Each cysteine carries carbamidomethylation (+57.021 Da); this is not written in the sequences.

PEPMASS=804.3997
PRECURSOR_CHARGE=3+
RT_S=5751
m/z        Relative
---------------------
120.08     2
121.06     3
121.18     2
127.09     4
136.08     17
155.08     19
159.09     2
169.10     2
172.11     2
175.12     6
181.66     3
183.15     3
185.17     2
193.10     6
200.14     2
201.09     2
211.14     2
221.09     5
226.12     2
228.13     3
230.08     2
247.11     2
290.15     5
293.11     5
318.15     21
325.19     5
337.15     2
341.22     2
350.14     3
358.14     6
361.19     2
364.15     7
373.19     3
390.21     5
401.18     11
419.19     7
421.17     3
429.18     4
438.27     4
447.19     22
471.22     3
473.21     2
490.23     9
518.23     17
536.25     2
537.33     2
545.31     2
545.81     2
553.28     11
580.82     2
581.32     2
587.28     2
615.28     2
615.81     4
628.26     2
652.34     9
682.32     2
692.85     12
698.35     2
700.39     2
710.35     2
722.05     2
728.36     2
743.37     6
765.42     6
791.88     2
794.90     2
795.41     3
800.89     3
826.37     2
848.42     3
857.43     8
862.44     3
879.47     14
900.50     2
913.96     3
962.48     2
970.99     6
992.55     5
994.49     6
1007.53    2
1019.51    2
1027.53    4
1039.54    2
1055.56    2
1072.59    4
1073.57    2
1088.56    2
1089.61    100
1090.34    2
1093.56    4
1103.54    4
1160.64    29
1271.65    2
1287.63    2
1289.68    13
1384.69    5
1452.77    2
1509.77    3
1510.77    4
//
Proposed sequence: DNQLNIIDTPGHVDFTVEVER (prob. 0.99)
Elemental formula: C104H163N29O37; Share of listed intensity explained: 19%; Cleavages seen: 14 of 20; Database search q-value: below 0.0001; Protein match: Elongation factor G (fusA, P9WNM7); Protein's organism: Mycobacterium tuberculosis; Order not shown by the fragments: D1-N2, F15-E20
Fragment ions: 175.12 y1 | 879.47 y7 | 994.49 y8 | 1093.56 y9 | 615.81 y10(2+) | 1287.63 y11 | 1384.69 y12 | 692.85 y12(2+) | 743.37 y13(2+) | 800.89 y14(2+) | 857.43 y15(2+) | 913.96 y16(2+) | 970.99 y17(2+) | 1027.53 y18(2+) | 230.08 b2 | 358.14 b3 | 471.22 b4 | 698.35 b6 | 862.44 y7-NH3 | 791.88 y14-H2O(2+) | 848.42 y15-H2O(2+) | 962.48 y17-NH3(2+) | 120.08 immonium F

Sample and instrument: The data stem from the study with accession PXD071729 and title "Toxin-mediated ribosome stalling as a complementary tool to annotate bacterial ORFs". The sample comes from Mycobacterium tuberculosis H37Rv. The enzyme used for digestion was trypsin. Spectra were acquired on Orbitrap Eclipse.